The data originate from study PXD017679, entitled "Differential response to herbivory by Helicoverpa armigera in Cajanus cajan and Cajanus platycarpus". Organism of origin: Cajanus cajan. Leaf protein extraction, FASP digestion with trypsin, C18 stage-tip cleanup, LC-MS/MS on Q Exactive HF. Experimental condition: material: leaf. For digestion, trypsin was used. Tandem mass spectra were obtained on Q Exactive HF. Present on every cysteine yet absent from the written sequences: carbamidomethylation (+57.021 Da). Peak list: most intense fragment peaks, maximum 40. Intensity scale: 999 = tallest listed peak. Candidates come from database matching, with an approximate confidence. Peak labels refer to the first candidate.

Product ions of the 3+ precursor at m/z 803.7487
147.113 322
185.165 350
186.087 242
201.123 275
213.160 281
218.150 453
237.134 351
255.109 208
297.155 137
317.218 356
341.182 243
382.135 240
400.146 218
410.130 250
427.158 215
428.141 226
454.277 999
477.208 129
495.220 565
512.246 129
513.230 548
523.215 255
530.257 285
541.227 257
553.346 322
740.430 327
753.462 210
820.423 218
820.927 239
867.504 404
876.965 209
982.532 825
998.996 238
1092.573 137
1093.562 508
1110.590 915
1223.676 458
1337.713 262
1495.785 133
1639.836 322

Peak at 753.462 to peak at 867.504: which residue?
The difference is 114.042, which corresponds to asparagine (N), residue mass 114.043.

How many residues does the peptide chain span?
24 residues.

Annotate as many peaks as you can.
147.113 -> y1, 218.150 -> y2, 317.218 -> y3, 454.277 -> y4, 553.346 -> y5, 753.462 -> y7, 867.504 -> y8, 982.532 -> y9, 1110.590 -> y10, 1223.676 -> y11, 1337.713 -> y12, 1495.785 -> y14, 1639.836 -> y16, 820.423 -> y16^2, 876.965 -> y17^2, 201.123 -> y2-NH3, 1092.573 -> y10-H2O, 1093.562 -> y10-NH3, 427.158 -> b5-H2O, 428.141 -> b5-NH3, 541.227 -> b6-NH3, 185.165 -> internal IV-CO, 186.087 -> internal AN, 213.160 -> internal IV, 237.134 -> internal VH, 820.927 -> y16^2 isotope

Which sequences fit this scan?
* GDANSIVIGSGTNIQDNSLVHVAK - 0.99

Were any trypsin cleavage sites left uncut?
No.

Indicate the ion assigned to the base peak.
The ion observed at m/z 454.277 is y4. It represents the last 4 residues (HVAK), charge 1+.

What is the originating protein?
Uncharacterized protein DDB-G0288155 (KK1_013104, A0A151TIB2), residues 87 to 110.